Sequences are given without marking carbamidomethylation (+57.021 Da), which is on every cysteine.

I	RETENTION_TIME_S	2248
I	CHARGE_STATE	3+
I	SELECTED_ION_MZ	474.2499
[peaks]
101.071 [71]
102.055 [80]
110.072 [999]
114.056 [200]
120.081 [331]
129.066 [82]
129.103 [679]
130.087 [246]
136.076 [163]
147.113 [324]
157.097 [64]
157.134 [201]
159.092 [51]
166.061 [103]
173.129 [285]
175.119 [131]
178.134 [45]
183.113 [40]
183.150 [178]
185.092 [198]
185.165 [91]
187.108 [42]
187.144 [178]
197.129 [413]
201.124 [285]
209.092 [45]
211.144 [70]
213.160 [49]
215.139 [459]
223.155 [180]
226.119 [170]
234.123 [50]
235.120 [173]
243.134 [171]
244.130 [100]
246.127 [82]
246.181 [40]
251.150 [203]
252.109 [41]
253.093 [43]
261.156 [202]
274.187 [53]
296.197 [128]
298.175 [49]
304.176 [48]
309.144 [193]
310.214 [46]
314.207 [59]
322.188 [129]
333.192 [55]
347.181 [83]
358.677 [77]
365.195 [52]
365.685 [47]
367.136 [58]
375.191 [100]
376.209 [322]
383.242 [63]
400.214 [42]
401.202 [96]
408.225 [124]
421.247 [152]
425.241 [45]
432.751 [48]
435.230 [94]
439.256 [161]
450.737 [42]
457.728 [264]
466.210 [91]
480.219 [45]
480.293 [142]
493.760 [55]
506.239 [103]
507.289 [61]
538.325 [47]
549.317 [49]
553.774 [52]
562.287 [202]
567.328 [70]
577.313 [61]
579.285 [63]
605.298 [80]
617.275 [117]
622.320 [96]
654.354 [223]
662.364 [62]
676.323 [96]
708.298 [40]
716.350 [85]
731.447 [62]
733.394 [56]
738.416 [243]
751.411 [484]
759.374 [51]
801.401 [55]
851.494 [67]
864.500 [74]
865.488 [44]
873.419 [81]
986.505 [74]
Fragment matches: 110.072 H immonium | 129.103 y1-H2O | 120.081 F immonium | 147.113 y1 | 457.728 b8++ | 130.087 y1-NH3 | 654.354 y11++ | 562.287 y9++ | 261.156 y2 | 114.056 b1 | 185.092 b2 | 322.188 int AIH | 408.225 y3 | 244.130 y2-NH3 | 375.191 y9+++ | 622.320 y5 | 435.230 b4 | 873.419 y7 | 605.298 y5-NH3 | 986.505 y8 | 157.097 a2 | 662.364 b6 | 507.289 y4 | 367.136 int NHD | 493.760 y8++ | 365.195 int HIN | 553.774 y9-NH3++ | 759.374 y6 | 298.175 b3 | 480.219 int INHD | 400.214 b7++
Interpretation: (ac)-AAIHINHDVFNK - 99%
Formula: C64H97N19O18
Theoretical neutral mass: 1419.7259 Da
Mass error: +1.4 ppm
Intensity explained: 40%
Bond coverage: 11 of 11
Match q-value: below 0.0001
Residues the ladder does not order: none

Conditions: Proteolytic enzyme: trypsin. Fragmented by HCD.